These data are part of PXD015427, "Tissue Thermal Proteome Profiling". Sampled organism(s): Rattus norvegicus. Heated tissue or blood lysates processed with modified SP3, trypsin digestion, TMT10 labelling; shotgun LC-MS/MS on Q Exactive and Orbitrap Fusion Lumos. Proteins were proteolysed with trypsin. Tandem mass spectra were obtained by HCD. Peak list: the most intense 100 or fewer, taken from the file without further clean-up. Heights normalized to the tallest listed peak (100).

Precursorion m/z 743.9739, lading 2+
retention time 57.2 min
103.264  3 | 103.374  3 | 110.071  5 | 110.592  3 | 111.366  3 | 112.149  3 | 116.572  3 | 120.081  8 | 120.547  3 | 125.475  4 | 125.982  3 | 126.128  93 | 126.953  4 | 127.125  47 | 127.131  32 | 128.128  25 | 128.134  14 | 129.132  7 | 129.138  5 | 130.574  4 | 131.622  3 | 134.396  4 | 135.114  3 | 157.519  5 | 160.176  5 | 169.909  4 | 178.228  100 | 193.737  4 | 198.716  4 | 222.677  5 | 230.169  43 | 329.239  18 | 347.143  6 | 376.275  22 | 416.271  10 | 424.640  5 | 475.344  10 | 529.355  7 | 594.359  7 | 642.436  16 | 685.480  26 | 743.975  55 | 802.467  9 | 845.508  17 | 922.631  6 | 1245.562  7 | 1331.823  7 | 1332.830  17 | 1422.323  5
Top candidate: [TMT6plex]-VSLIC[Carbamidomethyl]PLVK[TMT6plex] - almost certain, 99%
Theoretical neutral mass: 1485.9359 Da; Intensity explained: 65%; Backbone bonds with an ion: 7 of 8; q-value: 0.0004; Protein: E3 SUMO-protein ligase PIAS4 (Pias4, A0A8I6A8J3); Residues: 315-323; Residues whose order the peaks leave open: P6-L7
Ions assigned: 126.128 (tag reporter) | 743.975 (parent^2) | 127.125 (tag reporter) | 230.169 (whole tag) | 127.131 (tag reporter) | 685.480 (y4) | 128.128 (tag reporter) | 376.275 (y1) | 329.239 (b1) | 845.508 (y5) | 642.436 (b4) | 128.134 (tag reporter) | 416.271 (b2) | 475.344 (y2) | 802.467 (b5) | 129.132 (tag reporter) | 529.355 (b3) | 129.138 (tag reporter)